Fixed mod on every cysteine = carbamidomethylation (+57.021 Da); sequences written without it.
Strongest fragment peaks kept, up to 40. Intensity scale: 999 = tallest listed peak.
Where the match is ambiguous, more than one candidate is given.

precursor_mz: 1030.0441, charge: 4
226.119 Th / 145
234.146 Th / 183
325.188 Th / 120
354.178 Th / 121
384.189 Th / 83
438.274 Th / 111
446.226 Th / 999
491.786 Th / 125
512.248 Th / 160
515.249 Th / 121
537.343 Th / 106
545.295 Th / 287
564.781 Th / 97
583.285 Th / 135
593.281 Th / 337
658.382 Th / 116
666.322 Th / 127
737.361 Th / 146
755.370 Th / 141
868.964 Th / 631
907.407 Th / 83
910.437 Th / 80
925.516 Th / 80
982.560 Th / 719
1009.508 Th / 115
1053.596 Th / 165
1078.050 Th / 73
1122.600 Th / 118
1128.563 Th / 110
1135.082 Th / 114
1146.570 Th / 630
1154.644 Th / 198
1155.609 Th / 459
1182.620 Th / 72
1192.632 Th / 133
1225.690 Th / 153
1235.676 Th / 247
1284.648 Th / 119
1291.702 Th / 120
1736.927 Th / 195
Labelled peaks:
- 226.119: internal QP
- 234.146: y2
- 325.188: internal VPQ
- 354.178: internal QPQ
- 384.189: internal PASQ
- 438.274: internal PQVI
- 446.226: y4
- 491.786: y9(2+)
- 512.248: internal PASQQ
- 515.249: b9-18(2+)
- 537.343: internal PQVIV
- 545.295: y5
- 564.781: b10-18(2+)
- 583.285: internal PASQQA
- 593.281: b5
- 658.382: y6
- 868.964: y17(2+)
- 925.516: y18(2+)
- 982.560: y9
- 1053.596: y10
- 1078.050: b19(2+)
- 1128.563: b10-18
- 1146.570: b10
- 1154.644: y11
- 1182.620: b21-17(2+)
- 1225.690: y12
- 1736.927: y17
Ranked matches:
  HQQAQPQQTVPQQAQTQQVLIPASQQATAPQVIVPDSK (90%)
Modifications: none
Elemental formula: C177H290N54O59
Monoisotopic mass: 4116.1352 Da
Cleavages seen: 13 of 37
From protein: Transcription initiation factor IIA subunit 1 (GTF2A1, P52655)
Position in protein: 87-124
Protein's organism: Homo sapiens
Measured neutral mass: 4116.147 Da
Residues the ladder does not order: H1-Q5, P6-V10, P11-V19, P22-Q26, P30-V32, P35-D36, S37-K38

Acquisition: The sample comes from Homo sapiens. Method used for fragmentation: HCD.